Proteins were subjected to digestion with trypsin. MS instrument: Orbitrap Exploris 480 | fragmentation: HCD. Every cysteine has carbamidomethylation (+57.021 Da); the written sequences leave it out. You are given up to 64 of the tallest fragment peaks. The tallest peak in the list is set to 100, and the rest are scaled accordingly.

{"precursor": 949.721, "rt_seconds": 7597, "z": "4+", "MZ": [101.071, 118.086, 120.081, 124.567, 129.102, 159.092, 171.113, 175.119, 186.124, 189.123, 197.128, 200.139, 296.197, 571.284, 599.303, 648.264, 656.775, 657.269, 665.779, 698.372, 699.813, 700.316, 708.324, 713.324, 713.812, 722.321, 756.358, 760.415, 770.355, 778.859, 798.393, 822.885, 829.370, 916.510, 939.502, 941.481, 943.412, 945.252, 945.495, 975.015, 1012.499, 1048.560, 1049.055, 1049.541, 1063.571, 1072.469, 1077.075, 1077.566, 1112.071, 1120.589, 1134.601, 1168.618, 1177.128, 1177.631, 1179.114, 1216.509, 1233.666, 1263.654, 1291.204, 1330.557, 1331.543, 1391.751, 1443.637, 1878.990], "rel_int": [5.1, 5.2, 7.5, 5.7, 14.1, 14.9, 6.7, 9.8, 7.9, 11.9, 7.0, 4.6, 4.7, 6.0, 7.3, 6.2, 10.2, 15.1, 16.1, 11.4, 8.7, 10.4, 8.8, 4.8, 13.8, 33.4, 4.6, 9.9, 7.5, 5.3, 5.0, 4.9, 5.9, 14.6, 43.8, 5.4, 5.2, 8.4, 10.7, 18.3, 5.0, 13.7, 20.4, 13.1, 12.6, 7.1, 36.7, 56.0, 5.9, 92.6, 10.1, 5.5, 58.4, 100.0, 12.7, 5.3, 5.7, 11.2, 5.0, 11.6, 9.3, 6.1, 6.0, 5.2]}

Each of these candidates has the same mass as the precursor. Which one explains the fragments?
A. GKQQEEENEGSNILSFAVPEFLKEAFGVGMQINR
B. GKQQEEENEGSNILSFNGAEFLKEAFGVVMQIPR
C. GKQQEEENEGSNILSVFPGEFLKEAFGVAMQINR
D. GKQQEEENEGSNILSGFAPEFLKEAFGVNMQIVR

Pick D, GKQQEEENEGSNILSGFAPEFLKEAFGVNMQIVR. b and y ions matched: 17 for A, 17 for B, 17 for C and 26 for D.

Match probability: 99%
Fragment matches:
175.119,y1
760.415,y6
916.510,y8
1063.571,y9
1134.601,y10
1263.654,y11
1391.751,y12
939.502,y16^2
975.015,y17^2
1048.560,y18^2
1077.075,y19^2
1120.589,y20^2
1177.128,y21^2
1233.666,y22^2
186.124,b2
571.284,b5
700.316,b6
829.370,b7
943.412,b8
1072.469,b9
1216.509,b11
1330.557,b12
665.779,b12^2
1443.637,b13
722.321,b13^2
778.859,b14^2
1112.071,y20-17^2
1168.618,y21-17^2
656.775,b12-18^2
657.269,b12-17^2
713.324,b13-18^2
713.812,b13-17^2
770.355,b14-17^2
101.071,imm Q
120.081,imm F
1049.055,y18^2+i
1177.631,y21^2+i